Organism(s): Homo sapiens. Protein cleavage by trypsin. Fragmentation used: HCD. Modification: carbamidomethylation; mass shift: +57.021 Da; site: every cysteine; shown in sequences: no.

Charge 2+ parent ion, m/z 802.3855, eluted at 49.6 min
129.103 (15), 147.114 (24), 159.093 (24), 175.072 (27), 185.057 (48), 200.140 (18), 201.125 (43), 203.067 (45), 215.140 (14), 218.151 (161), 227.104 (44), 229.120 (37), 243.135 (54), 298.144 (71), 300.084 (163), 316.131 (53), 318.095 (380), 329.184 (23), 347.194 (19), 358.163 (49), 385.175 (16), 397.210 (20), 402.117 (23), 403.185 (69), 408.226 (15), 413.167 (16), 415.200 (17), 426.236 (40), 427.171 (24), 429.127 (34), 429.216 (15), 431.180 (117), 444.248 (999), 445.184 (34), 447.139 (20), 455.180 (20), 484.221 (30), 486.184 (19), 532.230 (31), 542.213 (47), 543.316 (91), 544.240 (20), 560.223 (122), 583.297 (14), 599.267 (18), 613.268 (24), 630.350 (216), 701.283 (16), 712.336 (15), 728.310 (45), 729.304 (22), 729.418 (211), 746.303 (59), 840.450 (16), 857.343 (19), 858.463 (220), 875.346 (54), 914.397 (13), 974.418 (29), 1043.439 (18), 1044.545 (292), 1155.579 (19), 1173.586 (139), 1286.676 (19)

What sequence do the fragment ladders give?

Neutral mass 1602.756 Da (precursor m/z 802.3855, 2+).

Reading the y ions from the C-terminus, with water plus a proton (19.018) as the start:
y1 147.114: +128.096 = K
y2 218.151: +71.037 = A
y3 347.194: +129.043 = E
y4 444.248: +97.054 = P
y5 543.316: +99.068 = V
y6 630.350: +87.034 = S
y7 729.418: +99.068 = V
y8 858.463: +129.045 = E
y9 1044.545: +186.082 = W
y10 1173.586: +129.041 = E
y11 1286.676: +113.090 = L/I
From the last y ion up to MH+: 317.09 = residues not identified by this step

Start at 1.007 (a proton) and follow the b series from the N-terminus:
b2 203.067: +202.060 = a gap, perhaps A + M, or D + S
b3 318.095: +115.028 = D
b4 431.180: +113.085 = L/I
b5 560.223: +129.043 = E
b6 746.303: +186.080 = W
b7 875.346: +129.043 = E
b8 974.418: +99.072 = V

What the steps support is <gap 202.060>DLEWEVSVPEAK; they leave the rest open. Any L could be I.

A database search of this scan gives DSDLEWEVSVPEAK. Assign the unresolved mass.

- DS: calculated 202.059, observed 202.060
The peptide's calculated mass is 1602.741 Da.

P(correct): 0.99
Peak assignments: 147.11 y1, 218.15 y2, 347.19 y3, 444.25 y4, 543.32 y5, 630.35 y6, 729.42 y7, 858.46 y8, 1044.55 y9, 1173.59 y10, 1286.68 y11, 203.07 b2, 318.10 b3, 431.18 b4, 560.22 b5, 746.30 b6, 875.35 b7, 974.42 b8, 129.10 y1-H2O, 200.14 y2-H2O, 201.13 y2-NH3, 329.18 y3-H2O, 426.24 y4-H2O, 840.45 y8-H2O, 1155.58 y10-H2O, 185.06 b2-H2O, 300.08 b3-H2O, 413.17 b4-H2O, 542.21 b5-H2O, 857.34 b7-H2O, 1043.44 b9-H2O, 175.07 a2, 403.19 a4, 532.23 a5, 215.14 int. LE-CO, 227.10 int. PE, 229.12 int. DL, 243.14 int. LE, 298.14 int. PEA, 316.13 int. EW, 358.16 int. DLE, 397.21 int. VPEA, 415.20 int. WEV, 429.22 int. LEW, 544.24 int. DLEW, 159.09 Imm-W